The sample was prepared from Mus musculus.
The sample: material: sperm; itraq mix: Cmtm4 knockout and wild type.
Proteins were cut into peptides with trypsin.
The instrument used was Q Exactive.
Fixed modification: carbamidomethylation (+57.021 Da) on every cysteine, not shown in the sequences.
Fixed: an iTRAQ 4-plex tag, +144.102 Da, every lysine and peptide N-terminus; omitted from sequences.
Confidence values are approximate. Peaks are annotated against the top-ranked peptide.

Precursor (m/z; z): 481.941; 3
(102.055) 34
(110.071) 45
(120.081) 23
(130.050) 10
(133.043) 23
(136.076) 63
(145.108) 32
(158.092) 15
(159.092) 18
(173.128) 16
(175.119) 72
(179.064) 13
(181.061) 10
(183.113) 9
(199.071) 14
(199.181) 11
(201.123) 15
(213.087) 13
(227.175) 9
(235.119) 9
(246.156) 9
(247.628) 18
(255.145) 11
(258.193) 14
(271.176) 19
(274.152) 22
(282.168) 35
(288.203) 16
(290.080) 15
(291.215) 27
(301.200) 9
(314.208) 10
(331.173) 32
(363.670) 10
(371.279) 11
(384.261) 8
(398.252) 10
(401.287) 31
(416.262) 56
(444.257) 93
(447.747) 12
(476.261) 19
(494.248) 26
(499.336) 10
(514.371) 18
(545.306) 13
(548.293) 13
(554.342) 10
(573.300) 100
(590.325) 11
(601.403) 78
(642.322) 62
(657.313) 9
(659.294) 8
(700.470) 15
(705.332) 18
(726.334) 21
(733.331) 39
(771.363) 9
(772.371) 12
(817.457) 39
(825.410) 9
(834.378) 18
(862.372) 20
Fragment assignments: 175.119 is y1 +R; 288.203 is y2 +L; 401.287 is y3 +L; 514.371 is y4 +L; 601.403 is y5 +S; 700.470 is y6 +V; 282.168 is b1 +H; 494.248 is b3 +PD; 247.628 is b3²⁺; 657.313 is b4 +Y; 158.092 is y1-NH3; 271.176 is y2-NH3; 384.261 is y3-NH3; 726.334 is b5-H2O; 363.670 is b5-H2O²⁺; 476.261 is precursor-NH3³⁺; 314.208 is internal-SLL; 110.071 is immonium H; 136.076 is immonium Y; 145.108 is whole tag
Possible peptides:
1. HPDYSVSLLLR | near certain
Molecular formula: C63[13C]3H106N17[15N]O18
Theoretical neutral mass: 1442.8003 Da
Explained intensity: 37%
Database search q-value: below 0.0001
From protein: Albumin (Alb, P07724)
Precursor neutral mass: 1442.801 Da